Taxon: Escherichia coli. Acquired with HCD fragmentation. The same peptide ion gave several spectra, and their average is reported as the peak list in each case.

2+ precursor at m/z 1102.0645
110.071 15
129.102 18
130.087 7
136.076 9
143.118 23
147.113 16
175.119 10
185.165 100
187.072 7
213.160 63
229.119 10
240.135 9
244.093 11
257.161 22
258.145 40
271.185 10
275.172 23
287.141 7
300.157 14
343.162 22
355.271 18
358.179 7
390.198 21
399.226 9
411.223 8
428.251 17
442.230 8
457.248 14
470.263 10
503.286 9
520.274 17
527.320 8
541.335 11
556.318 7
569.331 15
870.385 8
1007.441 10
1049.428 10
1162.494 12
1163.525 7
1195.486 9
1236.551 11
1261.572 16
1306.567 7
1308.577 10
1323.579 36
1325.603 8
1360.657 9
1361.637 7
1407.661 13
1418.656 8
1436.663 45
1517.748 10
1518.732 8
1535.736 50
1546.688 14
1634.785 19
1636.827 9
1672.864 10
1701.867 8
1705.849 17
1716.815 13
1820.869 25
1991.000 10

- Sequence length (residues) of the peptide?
  A total of 20 residues.

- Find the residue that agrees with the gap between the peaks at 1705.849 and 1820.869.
  Taking the difference yields 115.020, in agreement with aspartate (D), residue mass 115.027.

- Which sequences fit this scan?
  IVGIDAVVLSTQHSEEIDQK plus a sodium ion in place of a proton (+21.982 Da), site not determined
Confidence: 99%

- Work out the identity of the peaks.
  147.113 = y1 +K, 275.172 = y2 +Q, 390.198 = y3 +D, 503.286 = y4 +I, 870.385 = y7 +SEE[Cation:Na], 1007.441 = y8 +H, 1236.551 = y10 +TQ, 1323.579 = y11 +S, 1436.663 = y12 +L, 1535.736 = y13 +V, 1634.785 = y14 +V, 1705.849 = y15 +A, 1820.869 = y16 +D, 213.160 = b2 +IV, 569.331 = b6, 129.102 = y1-H2O, 130.087 = y1-NH3, 257.161 = y2-H2O, 258.145 = y2-NH3, 1306.567 = y11-NH3, 1418.656 = y12-H2O, 185.165 = a2, 541.335 = a6, 187.072 = DA internal, 229.119 = ID internal, 244.093 = DQ internal, 300.157 = IDA internal, 399.226 = IDAV internal, 110.071 = immonium H

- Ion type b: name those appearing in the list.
  b2 and b6.

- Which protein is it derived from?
  S-adenosylmethionine synthase (metK, P0A817), residues 178 to 197.

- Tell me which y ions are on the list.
  y1, y2, y3, y4, y7, y8, y10, y11, y12, y13, y14, y15 and y16.

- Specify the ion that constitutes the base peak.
  The signal at m/z 185.165 corresponds to a2, namely the first 2 residues (IV), charge 1+, minus CO.